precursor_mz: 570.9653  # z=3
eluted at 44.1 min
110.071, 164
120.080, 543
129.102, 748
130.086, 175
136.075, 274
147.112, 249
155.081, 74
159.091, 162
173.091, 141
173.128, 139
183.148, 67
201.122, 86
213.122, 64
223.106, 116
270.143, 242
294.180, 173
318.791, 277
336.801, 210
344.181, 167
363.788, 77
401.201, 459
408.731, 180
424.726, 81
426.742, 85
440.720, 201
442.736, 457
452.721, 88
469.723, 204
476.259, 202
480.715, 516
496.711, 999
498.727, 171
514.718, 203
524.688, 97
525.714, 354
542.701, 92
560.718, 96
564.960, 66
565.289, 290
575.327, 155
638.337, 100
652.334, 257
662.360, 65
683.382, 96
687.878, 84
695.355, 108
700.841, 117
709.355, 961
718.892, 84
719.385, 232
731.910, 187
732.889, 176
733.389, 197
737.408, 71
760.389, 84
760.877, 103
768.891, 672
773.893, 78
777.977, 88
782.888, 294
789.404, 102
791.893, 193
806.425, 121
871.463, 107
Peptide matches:
- RVGYVSGWGRNANFK: 0.99
PTMs: none
Molecular formula: C77H115N25O20
Monoisotopic mass: 1709.8750 Da
Error: -0.6 ppm
Explained intensity: 43%
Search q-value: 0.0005
Precursor neutral mass: 1709.874 Da
Peaks accounted for: 120.080 = b2-NH3++ | 129.102 = y1-H2O | 130.086 = y1-NH3 | 136.075 = immonium Y | 147.112 = y1 | 159.091 = immonium W | 294.180 = y2 | 476.259 = b4 | 564.960 = p-H2O+++ | 565.289 = p-NH3+++ | 575.327 = b5 | 652.334 = b12++ | 662.360 = b6 | 700.841 = b13-NH3++ | 709.355 = b13++ | 719.385 = b7 | 768.891 = y14-H2O++ | 782.888 = b14++ | 789.404 = y7-NH3 | 806.425 = y7

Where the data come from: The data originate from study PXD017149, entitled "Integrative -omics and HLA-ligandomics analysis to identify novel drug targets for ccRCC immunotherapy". The biological source of the sample is Homo sapiens. Sample details: material: tumor tissue; clinical group: clear cell renal cell carcinoma; extract: HLA class II peptides (Tü39 and L243 immunoprecipitation). Protease treatment was omitted before the peptides were measured. The peptide ions were fragmented by HCD; the mass spectrometer was LTQ Orbitrap.